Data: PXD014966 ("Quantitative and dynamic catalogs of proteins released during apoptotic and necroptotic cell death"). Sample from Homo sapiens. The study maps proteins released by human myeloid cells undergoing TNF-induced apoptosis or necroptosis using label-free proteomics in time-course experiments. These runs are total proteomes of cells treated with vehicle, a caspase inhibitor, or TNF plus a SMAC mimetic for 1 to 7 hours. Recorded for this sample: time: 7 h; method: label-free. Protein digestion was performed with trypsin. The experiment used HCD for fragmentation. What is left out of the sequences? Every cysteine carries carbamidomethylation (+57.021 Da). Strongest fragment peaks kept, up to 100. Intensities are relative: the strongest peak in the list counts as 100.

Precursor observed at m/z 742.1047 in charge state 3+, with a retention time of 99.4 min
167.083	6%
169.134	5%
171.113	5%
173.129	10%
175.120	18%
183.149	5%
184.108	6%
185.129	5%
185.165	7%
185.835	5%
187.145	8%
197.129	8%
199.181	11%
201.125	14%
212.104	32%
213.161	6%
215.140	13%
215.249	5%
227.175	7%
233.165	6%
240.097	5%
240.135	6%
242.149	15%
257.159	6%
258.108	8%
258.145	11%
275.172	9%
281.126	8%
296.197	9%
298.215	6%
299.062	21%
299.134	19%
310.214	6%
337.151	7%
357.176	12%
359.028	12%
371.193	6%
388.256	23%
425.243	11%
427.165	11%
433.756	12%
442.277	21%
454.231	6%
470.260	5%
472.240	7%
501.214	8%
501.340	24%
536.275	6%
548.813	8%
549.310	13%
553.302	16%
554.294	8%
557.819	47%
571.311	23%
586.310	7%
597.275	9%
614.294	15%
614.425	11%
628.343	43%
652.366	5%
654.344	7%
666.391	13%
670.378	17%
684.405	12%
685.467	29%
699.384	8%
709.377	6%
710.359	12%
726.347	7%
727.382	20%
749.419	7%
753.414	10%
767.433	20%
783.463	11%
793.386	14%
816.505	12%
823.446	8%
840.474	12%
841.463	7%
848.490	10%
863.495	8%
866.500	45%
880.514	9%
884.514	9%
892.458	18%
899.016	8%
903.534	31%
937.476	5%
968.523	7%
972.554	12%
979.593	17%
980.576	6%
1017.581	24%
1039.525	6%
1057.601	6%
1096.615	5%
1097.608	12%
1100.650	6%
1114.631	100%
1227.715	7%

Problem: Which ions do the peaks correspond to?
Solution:
| m/z | ion |
|---|---|
| 173.129 | a2 |
| 184.108 | internal PN-28 |
| 185.129 | internal AL |
| 185.165 | internal VL-28 |
| 187.145 | internal TL-28 |
| 197.129 | internal TL-18 |
| 199.181 | internal LL-28 |
| 201.125 | b2 |
| 212.104 | internal PN |
| 213.161 | internal VL |
| 215.140 | internal TL |
| 227.175 | internal LL |
| 240.097 | internal QE-18 |
| 242.149 | internal LQ |
| 257.159 | y2-18 |
| 258.108 | internal QE |
| 258.145 | y2-17 |
| 275.172 | y2 |
| 281.126 | internal PNS-18 |
| 296.197 | b3-18 |
| 298.215 | internal ALL |
| 299.134 | internal PNS |
| 357.176 | internal QEV |
| 371.193 | internal LQE |
| 388.256 | y3 |
| 425.243 | b4-17 |
| 470.260 | internal LQEV |
| 472.240 | internal TLQE |
| 501.214 | internal PNSMA |
| 501.340 | y4 |
| 548.813 | y10-18^2 |
| 549.310 | y10-17^2 |
| 553.302 | b5-18 |
| 557.819 | y10^2 |
| 571.311 | b5 |
| 614.294 | internal PNSMAL |
| 614.425 | y5 |
| 652.366 | b6-18 |
| 670.378 | b6 |
| 685.467 | y6 |
| 783.463 | b7 |
| 816.505 | y7 |
| 866.500 | b8-18 |
| 884.514 | b8 |
| 903.534 | y8 |
| 979.593 | b9-18 |
| 980.576 | b9-17 |
| 1017.581 | y9 |
| 1096.615 | y10-18 |
| 1097.608 | y10-17 |
| 1114.631 | y10 |
| 1227.715 | y11 |

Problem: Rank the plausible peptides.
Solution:
- VTLQEVLTLLPNSMALLLQK (99%)

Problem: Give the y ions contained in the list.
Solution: y2, y3, y4, y5, y6, y7, y8, y9, y10 and y11.

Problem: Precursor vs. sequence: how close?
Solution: Referenced to the computed m/z of 742.1044, the error is +0.5 ppm.